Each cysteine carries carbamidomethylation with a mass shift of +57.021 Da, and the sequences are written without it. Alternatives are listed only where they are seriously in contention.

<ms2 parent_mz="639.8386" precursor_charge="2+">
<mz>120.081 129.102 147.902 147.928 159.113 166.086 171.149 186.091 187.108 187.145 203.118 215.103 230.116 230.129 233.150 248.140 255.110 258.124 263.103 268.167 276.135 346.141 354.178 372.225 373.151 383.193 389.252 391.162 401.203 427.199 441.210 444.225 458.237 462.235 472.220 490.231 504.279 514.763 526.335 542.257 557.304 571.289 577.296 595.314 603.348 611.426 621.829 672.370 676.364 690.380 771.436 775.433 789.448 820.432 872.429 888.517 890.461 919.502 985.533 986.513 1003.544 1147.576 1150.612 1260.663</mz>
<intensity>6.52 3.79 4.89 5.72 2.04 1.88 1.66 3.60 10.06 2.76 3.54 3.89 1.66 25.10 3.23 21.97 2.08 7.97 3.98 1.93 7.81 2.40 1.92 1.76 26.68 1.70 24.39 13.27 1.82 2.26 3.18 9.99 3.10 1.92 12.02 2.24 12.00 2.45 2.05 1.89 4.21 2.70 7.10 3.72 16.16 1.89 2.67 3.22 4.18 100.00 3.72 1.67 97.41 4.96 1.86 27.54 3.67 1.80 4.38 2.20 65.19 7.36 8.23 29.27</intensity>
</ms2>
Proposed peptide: QFDVVSVDRTL (secure, 99%)
Modifications: none; Chemical formula: C56H91N15O19; Intensity explained: 77%; Backbone bonds with an ion: 10 of 10; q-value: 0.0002; Taxon: Caenorhabditis elegans; Peptide ends: one end was not made by the enzyme; Order taken from the database: none
Fragment matches: 120.081 imm(F), 159.113 int. VS-CO, 187.108 int. VS, 215.103 int. DV, 233.150 y2+, 248.140 a2+, 258.124 b2-H2O+, 263.103 int. FD, 276.135 b2+, 372.225 y3-NH3+, 373.151 b3-H2O+, 389.252 y3+, 391.162 b3+, 401.203 int. DVVS, 458.237 int. SVDR, 462.235 a4+, 472.220 b4-H2O+, 490.231 b4+, 504.279 y4+, 514.763 b9-H2O++, 571.289 b5-H2O+, 603.348 y5+, 672.370 y6-H2O+, 690.380 y6+, 771.436 y7-H2O+, 789.448 y7+, 888.517 y8+, 985.533 y9-H2O+, 986.513 y9-NH3+, 1003.544 y9+, 1147.576 b10+, 1150.612 y10+

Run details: Material from Caenorhabditis elegans was analysed. Meiotic nuclei isolated from young adults; anti-HA immunoprecipitation of SYP-4::HA, SDS-PAGE, in-gel trypsin or chymotrypsin digestion; nanoLC C18 (HSS T3) coupled to Orbitrap Fusion Lumos, positive mode, data-dependent MS/MS; Mascot search with phospho (STY). Recorded for this sample: strain: syp-4::ha(ie29); gfp::cosa-1(meIs8); genotype: HA-tagged SYP-4, GFP-tagged COSA-1; material: meiotic nuclei from germline; time: young adult (48 hours after L1); medium: peptone-enriched nematode growth medium with E. coli OP50; treatment: bait: anti-HA antibody (SYP-4::HA); extract: anti-HA immunoprecipitation, in-gel digestion. Digestion was done with chymotrypsin.